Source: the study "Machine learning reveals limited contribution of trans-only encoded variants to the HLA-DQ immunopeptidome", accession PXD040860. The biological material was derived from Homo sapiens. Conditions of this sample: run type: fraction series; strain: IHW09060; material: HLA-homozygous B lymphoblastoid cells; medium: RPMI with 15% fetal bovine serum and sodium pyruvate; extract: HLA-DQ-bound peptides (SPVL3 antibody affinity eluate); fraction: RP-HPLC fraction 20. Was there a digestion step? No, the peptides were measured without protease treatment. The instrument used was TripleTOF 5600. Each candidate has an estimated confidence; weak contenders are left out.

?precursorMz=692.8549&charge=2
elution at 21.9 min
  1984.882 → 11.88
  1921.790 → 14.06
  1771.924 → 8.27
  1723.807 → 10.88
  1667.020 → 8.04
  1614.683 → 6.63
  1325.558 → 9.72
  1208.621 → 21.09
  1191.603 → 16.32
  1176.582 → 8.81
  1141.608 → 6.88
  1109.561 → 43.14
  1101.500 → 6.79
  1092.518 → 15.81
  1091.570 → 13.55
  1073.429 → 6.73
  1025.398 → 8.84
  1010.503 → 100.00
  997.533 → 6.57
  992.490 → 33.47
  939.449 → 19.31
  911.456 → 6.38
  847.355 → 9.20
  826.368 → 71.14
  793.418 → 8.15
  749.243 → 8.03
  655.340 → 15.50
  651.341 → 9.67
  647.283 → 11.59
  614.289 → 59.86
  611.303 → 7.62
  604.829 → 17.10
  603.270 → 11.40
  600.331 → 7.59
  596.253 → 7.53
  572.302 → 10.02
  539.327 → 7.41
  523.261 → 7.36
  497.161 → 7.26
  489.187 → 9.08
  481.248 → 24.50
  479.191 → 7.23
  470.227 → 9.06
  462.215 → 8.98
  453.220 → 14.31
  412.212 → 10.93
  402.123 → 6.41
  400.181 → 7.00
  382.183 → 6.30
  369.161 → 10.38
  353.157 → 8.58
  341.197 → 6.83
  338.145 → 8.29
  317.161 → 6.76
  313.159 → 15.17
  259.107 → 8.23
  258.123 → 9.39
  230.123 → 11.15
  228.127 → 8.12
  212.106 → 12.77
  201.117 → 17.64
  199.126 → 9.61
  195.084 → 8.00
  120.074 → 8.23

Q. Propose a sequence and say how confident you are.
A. PNTSVDPDLAVVTG (99%)

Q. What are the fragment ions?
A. 195.08 b2-NH3; 212.11 b2; 313.16 b3; 382.18 b4-H2O; 400.18 b4; 481.25 b5-H2O; 614.29 b6; 826.37 b8; 911.46 a9; 939.45 b9; 992.49 b10-H2O; 1010.50 b10; 1091.57 b11-H2O; 1092.52 b11-NH3; 1109.56 b11; 1191.60 b12-NH3; 1208.62 b12

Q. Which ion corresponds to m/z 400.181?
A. Peak at m/z 400.181, assigned b4: the first 4 residues (PNTS), charge 1+.

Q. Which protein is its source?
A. Heat shock 70 kDa protein 13 (HSPA13, P48723), residues 426 to 439.